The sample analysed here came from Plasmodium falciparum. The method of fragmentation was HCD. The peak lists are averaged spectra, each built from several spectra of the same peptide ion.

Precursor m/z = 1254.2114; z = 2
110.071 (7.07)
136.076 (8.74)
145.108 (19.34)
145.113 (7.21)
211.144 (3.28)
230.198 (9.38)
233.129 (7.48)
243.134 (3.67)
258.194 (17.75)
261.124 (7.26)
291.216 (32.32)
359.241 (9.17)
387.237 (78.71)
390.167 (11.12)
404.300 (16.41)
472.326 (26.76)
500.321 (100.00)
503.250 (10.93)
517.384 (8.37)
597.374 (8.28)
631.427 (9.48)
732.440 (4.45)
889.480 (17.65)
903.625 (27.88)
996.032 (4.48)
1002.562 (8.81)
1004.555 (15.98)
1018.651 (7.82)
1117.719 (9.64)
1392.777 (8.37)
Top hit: (+144.10)-LELPYELLC(+57.02)DVDK(+144.10)NLLK(+144.10)
Confidence: 0.99
Alternatives: none found
Modified residues: an iTRAQ 4-plex tag on the N-terminus, carbamidomethylation on C9, an iTRAQ 4-plex tag on K13 and an iTRAQ 4-plex tag on K17; Share of listed intensity explained: 96%; Backbone bonds with an ion: 14 of 16; Residues the ladder does not order: Y5-E6, C9-D10
Fragment matches:
| m/z | ion |
|---|---|
| 291.22 | y1 |
| 404.30 | y2 |
| 517.38 | y3 |
| 631.43 | y4 |
| 903.63 | y5 |
| 1018.65 | y6 |
| 1117.72 | y7 |
| 1392.78 | y9 |
| 1004.56 | y14(2+) |
| 258.19 | b1 |
| 387.24 | b2 |
| 500.32 | b3 |
| 597.37 | b4 |
| 889.48 | b6 |
| 1002.56 | b7 |
| 996.03 | b14(2+) |
| 230.20 | a1 |
| 359.24 | a2 |
| 472.33 | a3 |
| 211.14 | internal-LP |
| 233.13 | internal-PY-28 |
| 243.13 | internal-EL |
| 261.12 | internal-PY |
| 390.17 | internal-PYE |
| 503.25 | internal-ELPY |
| 136.08 | imm Y |
| 145.11 | intact tag |